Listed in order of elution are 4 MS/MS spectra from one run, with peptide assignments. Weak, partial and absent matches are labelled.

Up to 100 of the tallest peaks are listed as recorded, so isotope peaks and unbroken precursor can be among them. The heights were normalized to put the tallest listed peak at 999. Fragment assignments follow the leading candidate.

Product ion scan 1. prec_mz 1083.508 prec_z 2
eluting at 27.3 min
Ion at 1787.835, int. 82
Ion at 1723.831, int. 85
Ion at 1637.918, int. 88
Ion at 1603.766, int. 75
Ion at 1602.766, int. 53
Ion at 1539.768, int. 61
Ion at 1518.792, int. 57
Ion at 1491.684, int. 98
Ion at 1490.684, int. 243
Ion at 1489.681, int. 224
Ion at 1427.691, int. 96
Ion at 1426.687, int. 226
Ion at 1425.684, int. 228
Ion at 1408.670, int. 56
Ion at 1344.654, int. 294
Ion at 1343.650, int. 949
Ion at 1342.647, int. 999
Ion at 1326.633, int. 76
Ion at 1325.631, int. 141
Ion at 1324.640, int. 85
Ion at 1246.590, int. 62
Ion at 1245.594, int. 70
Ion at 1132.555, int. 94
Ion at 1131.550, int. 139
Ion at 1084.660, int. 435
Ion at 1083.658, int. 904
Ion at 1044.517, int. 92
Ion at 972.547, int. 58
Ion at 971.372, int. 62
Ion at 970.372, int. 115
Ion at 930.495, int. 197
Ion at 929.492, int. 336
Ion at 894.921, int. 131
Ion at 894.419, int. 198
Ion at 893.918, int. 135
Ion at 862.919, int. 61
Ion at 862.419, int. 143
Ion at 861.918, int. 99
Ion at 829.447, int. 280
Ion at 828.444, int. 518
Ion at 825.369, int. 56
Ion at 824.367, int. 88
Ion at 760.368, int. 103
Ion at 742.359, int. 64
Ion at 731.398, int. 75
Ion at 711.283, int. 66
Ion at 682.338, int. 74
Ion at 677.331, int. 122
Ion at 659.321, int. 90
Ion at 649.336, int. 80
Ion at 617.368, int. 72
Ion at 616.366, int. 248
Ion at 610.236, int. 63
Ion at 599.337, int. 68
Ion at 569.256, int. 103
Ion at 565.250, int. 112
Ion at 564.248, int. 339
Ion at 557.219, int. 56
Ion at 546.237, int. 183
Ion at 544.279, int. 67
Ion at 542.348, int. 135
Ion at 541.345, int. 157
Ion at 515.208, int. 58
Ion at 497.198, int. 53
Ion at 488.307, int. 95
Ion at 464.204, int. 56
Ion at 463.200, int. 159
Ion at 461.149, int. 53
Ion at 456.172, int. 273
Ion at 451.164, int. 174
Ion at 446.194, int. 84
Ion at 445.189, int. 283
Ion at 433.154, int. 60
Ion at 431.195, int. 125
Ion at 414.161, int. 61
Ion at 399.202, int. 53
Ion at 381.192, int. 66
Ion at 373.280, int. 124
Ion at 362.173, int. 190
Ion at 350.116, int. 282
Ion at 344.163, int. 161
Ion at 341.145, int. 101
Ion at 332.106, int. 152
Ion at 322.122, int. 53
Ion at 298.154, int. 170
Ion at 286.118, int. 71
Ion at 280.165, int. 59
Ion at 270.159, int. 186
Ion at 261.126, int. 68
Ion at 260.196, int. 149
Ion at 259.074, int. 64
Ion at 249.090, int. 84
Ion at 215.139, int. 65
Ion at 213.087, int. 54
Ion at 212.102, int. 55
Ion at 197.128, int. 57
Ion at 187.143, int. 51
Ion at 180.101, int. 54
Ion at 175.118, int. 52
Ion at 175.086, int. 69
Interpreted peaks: y2 +LK 260.196, y3 +L 373.280, y4 +D 488.307, y5 +Q 616.366, y6 +D 731.398, y7 +P 828.444, y8 +T 929.492, y9 +D 1044.517, y10 +S 1131.550, y11 +N 1245.594, y12 +P 1342.647, y13 +M[Oxidation] 1489.681, y14 +I 1602.766, b2 +LT 215.139, b4 +MW[Dioxidation] 564.248, b5 +I 677.331, b6 +M[Oxidation] 824.367, y5-NH3 599.337, y12-H2O 1324.640, y12-NH3 1325.631, y13-CH4SO 1425.684, b2-H2O 197.128, b4-H2O 546.237, b5-H2O 659.321, b6-CH4SO 760.368, a2 187.143, a5 649.336, int. PN 212.102, int. PD 213.087, int. IM[Oxidation] 261.126, int. MW[Dioxidation]-CO 322.122, int. PDQ 341.145, int. MW[Dioxidation] 350.116, int. PNSD 414.161, int. TMW[Dioxidation]-H2O 433.154, int. TMW[Dioxidation] 451.164, int. PDQD 456.172, int. MW[Dioxidation]I 463.200, int. PNSDT 515.208, int. PDQDL 569.256, int. MW[Dioxidation]IM[Oxidation] 610.236, int. PDQDLL 682.338, int. MW[Dioxidation]I iso1 464.204, b4 iso1 565.250, y5 iso1 617.368, b6 iso1 825.369, y7 iso1 829.447, y8 iso1 930.495, y10 iso1 1132.555, y11 iso1 1246.590, y12-NH3 iso1 1326.633, y12 iso1 1343.650, y12 iso2 1344.654, y13-CH4SO iso1 1426.687, y13-CH4SO iso2 1427.691, y13 iso1 1490.684, y13 iso2 1491.684, y14 iso1 1603.766
What it could be:
- LTMW[Dioxidation]IM[Oxidation]PNSDTPDQDLLK (65%)
- LTM[Dioxidation]WIM[Oxidation]PNSDTPDQDLLK (25%)
Localization is not certain.
Precursor neutral mass: 2165.001 Da

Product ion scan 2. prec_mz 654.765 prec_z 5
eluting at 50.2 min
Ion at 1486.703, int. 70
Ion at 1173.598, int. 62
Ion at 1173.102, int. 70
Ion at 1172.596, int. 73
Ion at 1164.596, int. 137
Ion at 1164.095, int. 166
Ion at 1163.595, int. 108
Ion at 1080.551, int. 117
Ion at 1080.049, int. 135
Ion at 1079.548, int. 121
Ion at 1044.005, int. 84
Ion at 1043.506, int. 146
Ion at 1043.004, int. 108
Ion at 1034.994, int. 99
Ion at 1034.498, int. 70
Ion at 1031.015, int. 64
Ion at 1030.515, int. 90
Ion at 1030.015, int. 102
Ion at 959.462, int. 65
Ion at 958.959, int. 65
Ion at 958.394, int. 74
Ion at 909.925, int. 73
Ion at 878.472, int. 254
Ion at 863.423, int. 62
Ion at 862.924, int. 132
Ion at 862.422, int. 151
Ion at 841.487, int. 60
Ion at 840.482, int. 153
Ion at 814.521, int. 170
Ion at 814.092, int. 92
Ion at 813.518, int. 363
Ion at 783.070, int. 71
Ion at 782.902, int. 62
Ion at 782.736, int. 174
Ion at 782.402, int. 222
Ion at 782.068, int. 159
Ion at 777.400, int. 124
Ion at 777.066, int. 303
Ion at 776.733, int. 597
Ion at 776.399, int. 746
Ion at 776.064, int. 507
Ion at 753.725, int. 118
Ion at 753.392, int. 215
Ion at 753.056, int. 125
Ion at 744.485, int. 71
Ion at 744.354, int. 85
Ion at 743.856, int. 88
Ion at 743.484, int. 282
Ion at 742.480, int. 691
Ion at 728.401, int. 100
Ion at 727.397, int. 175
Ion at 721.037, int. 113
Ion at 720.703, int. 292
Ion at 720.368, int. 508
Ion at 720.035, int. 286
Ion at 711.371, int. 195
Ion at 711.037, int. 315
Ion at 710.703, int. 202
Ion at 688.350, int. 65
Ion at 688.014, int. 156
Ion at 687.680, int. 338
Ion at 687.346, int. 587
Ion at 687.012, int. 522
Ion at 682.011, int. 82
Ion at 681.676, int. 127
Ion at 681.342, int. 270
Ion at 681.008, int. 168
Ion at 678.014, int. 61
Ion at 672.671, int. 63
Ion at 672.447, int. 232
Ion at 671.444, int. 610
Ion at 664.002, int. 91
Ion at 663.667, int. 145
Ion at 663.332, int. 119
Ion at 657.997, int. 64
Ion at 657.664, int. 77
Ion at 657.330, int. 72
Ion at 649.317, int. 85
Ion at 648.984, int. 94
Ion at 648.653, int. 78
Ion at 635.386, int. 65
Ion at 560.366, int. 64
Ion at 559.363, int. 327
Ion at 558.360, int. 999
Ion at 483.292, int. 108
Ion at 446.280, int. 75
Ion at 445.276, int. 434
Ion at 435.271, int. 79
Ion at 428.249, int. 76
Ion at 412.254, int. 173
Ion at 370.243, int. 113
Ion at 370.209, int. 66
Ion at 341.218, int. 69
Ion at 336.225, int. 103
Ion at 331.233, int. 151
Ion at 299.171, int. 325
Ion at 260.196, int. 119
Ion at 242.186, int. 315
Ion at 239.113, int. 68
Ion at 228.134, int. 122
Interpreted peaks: y2 +LK 260.196, y3 +A 331.233, y4 +N 445.276, y5 +I 558.360, y6 +I 671.444, y6^2 336.225, y7 +A 742.480, y8 +A 813.518, b2 +LK 242.186, b3 +Q 370.243, b6 +ELD 727.397, b7 +I 840.482, y4-NH3 428.249, b21-NH3^2 1163.595, int. INA 299.171, int. IIN 341.218, int. AIIN 412.254, y4 iso1 446.280, y5 iso1 559.363, y5 iso2 560.366, y6 iso1 672.447, b6 iso1 728.401, y7 iso1 743.484, y7 iso2 744.485, y8 iso1 814.521, b7 iso1 841.487, b21-NH3^2 iso1 1164.095, b21-NH3^2 iso2 1164.596
What it could be:
- LKQELDIPVFHDDQ[Deamidated]HGTAVVVLAAIINALK at M+1 (55%)
- LKQELDIPVFHDDQHGTAVVVLAAIINALK at M+2 (35%)
The 1 Da shift has two readings: isotope or deamidation.
Precursor neutral mass: 3268.789 Da (M+1 peak)

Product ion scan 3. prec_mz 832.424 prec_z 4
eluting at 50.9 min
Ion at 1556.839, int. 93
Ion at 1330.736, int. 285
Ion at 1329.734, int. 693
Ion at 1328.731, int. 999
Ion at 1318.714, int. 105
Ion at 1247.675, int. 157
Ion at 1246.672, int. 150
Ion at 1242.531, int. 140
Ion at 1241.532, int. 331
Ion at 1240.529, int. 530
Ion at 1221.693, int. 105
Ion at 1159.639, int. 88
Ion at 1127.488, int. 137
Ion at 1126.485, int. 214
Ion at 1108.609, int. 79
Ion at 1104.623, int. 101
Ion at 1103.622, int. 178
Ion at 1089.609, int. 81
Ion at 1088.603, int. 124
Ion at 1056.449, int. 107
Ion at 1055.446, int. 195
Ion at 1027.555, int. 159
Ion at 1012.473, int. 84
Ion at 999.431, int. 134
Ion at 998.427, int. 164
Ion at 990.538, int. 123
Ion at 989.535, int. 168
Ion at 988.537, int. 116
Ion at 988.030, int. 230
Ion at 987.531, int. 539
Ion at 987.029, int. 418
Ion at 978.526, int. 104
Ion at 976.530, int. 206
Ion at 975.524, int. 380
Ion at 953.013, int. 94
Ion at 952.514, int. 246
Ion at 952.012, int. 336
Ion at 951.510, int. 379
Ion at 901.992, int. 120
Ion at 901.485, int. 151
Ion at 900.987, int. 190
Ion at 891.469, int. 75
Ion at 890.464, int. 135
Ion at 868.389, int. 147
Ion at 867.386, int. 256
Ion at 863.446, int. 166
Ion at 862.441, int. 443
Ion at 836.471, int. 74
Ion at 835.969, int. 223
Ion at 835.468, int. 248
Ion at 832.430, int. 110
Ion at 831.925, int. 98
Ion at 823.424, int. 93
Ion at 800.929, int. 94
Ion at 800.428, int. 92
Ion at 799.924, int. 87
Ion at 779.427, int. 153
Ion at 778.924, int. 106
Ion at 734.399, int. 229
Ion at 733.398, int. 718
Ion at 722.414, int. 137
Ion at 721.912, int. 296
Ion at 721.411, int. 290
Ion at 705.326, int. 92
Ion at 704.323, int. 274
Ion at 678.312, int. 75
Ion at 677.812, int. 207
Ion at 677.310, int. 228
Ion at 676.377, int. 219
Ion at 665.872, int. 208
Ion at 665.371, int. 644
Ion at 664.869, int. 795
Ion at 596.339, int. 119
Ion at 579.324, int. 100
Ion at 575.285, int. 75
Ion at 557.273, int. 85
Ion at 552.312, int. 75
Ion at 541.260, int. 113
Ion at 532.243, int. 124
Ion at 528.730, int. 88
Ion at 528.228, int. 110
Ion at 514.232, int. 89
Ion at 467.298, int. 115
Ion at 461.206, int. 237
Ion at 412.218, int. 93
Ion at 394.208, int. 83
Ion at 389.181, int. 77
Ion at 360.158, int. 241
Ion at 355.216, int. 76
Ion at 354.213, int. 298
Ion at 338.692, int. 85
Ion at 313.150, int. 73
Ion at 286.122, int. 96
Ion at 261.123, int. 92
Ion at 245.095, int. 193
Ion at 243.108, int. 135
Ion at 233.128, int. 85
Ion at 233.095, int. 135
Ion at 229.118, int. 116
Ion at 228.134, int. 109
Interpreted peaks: y5 579.324, y6 +P 676.377, y6^2 338.692, y7 +G 733.398, y8 +E 862.441, y9 +L 975.524, y10 +K 1103.622, y10^2 552.312, y12 +PQ 1328.731, y12^2 664.869, y13^2 +I 721.411, y14 +D 1556.839, y14^2 778.924, y15^2 +L 835.468, y16^2 +M 900.987, y17^2 +T 951.510, y18^2 +A 987.029, b2 +YP 261.123, b3 +Q 389.181, b5 +SV 575.285, b6 +E 704.323, b7 +Y 867.386, b8 +M 998.427, b9 +G 1055.446, b10 +A 1126.485, b11 +N 1240.529, b5-H2O 557.273, a2 233.128, int. NI 228.134, int. VE 229.118, int. TM 233.095, int. GAN 243.108, int. PQS 313.150, int. PQK 354.213, int. MLD 360.158, int. PQSV 412.218, int. TMLD 461.206, int. IPQK 467.298, int. PQSVE 541.260, int. PQKLE 596.339, int. PQK iso1 355.216, y12^2 iso1 665.371, y12^2 iso2 665.872, b6 iso1 705.326, y13^2 iso1 721.912, y13^2 iso2 722.414, y7 iso1 734.399, y14^2 iso1 779.427, y15^2 iso1 835.969, y15^2 iso2 836.471, y8 iso1 863.446, b7 iso1 868.389, y16^2 iso1 901.485, y16^2 iso2 901.992, y17^2 iso1 952.012, y17^2 iso2 952.514, y17^2 iso3 953.013, y9 iso1 976.530, y18^2 iso1 987.531, y18^2 iso2 988.030, y18^2 iso3 988.537, b8 iso1 999.431, b9 iso1 1056.449, y10 iso1 1104.623, b10 iso1 1127.488, b11 iso1 1241.532, b11 iso2 1242.531, y12 iso1 1329.734, y12 iso2 1330.736
What it could be:
- YPQSVEYMGANIATMLDIPQKLEGPGYALR at M+1 (90%)
- PYQSVEYMGANIATMLDIPQKLEGPGYALR at M+1 (10%)
The order of two neighbouring residues is in doubt.
Elemental formula: C149H233N37O45S2 | Precursor neutral mass: 3325.667 Da (M+1 peak)

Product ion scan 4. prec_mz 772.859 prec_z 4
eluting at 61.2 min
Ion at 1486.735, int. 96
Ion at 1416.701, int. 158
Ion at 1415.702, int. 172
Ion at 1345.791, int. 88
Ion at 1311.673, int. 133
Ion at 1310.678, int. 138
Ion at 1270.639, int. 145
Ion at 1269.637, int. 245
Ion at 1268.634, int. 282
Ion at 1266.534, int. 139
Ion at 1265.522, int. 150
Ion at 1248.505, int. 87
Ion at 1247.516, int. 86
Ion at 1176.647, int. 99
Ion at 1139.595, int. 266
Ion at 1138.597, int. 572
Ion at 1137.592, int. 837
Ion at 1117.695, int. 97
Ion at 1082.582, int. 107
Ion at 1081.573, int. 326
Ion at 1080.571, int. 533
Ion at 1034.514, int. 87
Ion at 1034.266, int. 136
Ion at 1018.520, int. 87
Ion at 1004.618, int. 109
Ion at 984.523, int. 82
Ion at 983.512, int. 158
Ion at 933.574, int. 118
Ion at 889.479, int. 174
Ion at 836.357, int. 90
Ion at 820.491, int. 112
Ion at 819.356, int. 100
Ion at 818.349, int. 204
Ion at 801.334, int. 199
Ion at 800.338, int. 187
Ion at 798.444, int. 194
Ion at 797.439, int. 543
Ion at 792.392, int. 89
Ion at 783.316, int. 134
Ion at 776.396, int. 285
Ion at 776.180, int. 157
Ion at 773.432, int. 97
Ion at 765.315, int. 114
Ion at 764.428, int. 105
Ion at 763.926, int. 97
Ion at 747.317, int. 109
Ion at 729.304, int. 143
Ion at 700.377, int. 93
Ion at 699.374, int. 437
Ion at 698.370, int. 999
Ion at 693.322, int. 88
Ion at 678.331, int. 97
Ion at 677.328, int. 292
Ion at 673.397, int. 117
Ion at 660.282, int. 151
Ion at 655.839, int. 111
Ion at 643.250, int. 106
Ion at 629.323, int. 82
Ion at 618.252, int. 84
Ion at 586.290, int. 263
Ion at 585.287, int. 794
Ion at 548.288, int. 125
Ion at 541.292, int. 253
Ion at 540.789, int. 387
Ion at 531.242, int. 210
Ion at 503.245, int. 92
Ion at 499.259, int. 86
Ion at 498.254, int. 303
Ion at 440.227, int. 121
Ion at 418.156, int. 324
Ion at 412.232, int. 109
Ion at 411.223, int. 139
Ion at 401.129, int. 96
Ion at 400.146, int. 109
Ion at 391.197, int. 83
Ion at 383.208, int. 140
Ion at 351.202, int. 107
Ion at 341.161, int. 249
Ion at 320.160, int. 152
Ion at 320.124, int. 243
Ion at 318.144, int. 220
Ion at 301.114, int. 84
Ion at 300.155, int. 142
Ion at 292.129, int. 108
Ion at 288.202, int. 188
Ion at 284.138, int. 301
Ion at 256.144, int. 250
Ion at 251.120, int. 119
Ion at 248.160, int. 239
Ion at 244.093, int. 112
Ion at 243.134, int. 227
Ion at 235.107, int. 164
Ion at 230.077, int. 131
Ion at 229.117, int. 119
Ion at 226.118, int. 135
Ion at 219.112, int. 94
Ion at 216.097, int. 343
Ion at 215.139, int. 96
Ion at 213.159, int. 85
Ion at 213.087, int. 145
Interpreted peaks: y2 +TK 248.160, y3 +Y 411.223, y4 +S 498.254, y5 +S 585.287, y6 +I 698.370, y7 +V 797.439, y8 +W 983.512, y9 +P 1080.571, y9^2 540.789, y10 +G 1137.592, y11 +M 1268.634, y12 +F 1415.702, y13 +A 1486.735, b2 +NT 216.097, b4 +SD 418.156, b5 +I 531.242, b6 +E 660.282, b7 +S 747.317, b8 +A 818.349, b13 1265.522, y5-H2O^2 284.138, b4-H2O 400.146, b4-NH3 401.129, b6-NH3 643.250, b7-H2O 729.304, b8-H2O 800.338, b13-H2O 1247.516, b13-NH3 1248.505, a5 503.245, int. VI 213.159, int. IE-CO 215.139, int. AF 219.112, int. DI 229.117, int. GDG 230.077, int. AY 235.107, int. IE 243.134, int. DGA 244.093, int. GAY 292.129, int. GDGA 301.114, int. FGD 320.124, int. TAF 320.160, int. GPW 341.161, int. PWV 383.208, int. ATAF 391.197, int. GPWV 440.227, y4 iso1 499.259, y9^2 iso1 541.292, y5 iso1 586.290, y6 iso1 699.374, y6 iso2 700.377, y7 iso1 798.444, b8-H2O iso1 801.334, b8 iso1 819.356, y8 iso1 984.523, y9 iso1 1081.573, y9 iso2 1082.582, y10 iso1 1138.597, y10 iso2 1139.595, b13 iso1 1266.534, y11 iso1 1269.637, y11 iso2 1270.639, y12 iso1 1416.701
What it could be:
- NTSDIESAFGDGAYATAFMGPWVISSYTK at M+2 (99%)
Elemental formula: C139H200N32O46S | Precursor neutral mass: 3087.407 Da (M+2 peak)

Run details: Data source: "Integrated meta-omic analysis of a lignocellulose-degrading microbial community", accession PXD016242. Conditions of this sample: organism: SEM1b microbial consortium (Ruminiclostridium thermocellum, Coprothermobacter proteolyticus, Methanothermobacter thermautotrophicus and others); material: cells from culture; medium: spruce cellulose medium; time: 18 h. Digestion: trypsin. These are HCD spectra acquired on Q Exactive.